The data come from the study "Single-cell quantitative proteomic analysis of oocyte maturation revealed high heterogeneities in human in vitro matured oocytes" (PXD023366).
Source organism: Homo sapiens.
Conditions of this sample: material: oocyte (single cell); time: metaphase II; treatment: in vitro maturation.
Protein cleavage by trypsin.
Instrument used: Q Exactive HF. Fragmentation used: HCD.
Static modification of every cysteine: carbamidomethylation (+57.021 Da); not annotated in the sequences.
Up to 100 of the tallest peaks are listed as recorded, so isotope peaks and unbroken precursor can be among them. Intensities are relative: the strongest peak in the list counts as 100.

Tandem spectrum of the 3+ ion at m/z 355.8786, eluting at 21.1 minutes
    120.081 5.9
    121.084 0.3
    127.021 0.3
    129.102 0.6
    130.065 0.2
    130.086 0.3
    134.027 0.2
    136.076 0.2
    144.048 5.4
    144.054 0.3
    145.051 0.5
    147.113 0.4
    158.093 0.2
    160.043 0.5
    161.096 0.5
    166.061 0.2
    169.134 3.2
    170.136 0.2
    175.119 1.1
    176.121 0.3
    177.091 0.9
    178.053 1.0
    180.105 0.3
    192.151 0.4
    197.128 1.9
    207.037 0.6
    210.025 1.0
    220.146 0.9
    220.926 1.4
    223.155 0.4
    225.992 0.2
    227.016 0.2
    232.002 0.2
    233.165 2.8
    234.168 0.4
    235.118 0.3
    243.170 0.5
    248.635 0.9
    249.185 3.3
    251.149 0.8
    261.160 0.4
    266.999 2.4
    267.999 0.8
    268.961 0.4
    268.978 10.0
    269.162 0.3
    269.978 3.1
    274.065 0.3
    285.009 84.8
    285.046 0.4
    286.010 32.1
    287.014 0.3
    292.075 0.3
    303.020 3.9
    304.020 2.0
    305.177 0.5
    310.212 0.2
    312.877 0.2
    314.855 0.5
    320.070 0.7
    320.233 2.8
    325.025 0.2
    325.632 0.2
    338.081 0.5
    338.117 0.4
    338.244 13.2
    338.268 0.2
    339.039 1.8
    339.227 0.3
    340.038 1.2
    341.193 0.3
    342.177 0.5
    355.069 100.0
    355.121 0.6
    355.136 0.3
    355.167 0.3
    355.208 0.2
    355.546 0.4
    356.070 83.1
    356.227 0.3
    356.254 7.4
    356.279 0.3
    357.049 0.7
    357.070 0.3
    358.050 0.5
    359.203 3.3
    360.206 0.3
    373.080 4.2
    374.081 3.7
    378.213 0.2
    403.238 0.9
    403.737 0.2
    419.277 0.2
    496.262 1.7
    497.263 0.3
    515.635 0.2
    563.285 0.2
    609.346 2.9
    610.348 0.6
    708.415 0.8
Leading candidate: LFPVLHPSR [strong, 90%]
Mods: none
Chemical formula: C51H80N14O11
Theoretical neutral mass: 1064.6131 Da
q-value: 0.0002
Protein match: L-fucose kinase (FCSK, Q8N0W3)
Protein positions: 490-498
Taxon: Homo sapiens
Annotation: y(1) +R (175.119) | y(3) +PS (359.203) | y(3)(2+) (180.105) | y(4) +H (496.262) | y(4)(2+) (248.635) | y(5) +L (609.346) | y(5)(2+) (305.177) | y(6) +V (708.415) | y(7)(2+) +P (403.238) | y(7)(3+) (269.162) | b(2) +LF (261.160) | y(1)-NH3 (158.093) | y(3)-H2O (341.193) | y(3)-NH3 (342.177) | a(2) (233.165) | imm. F (120.081) | imm. F M+1 (121.084) | y(1) M+1 (176.121) | a(2) M+1 (234.168) | y(3) M+1 (360.206) | y(7)(2+) M+1 (403.737) | y(4) M+1 (497.263) | y(5) M+1 (610.348)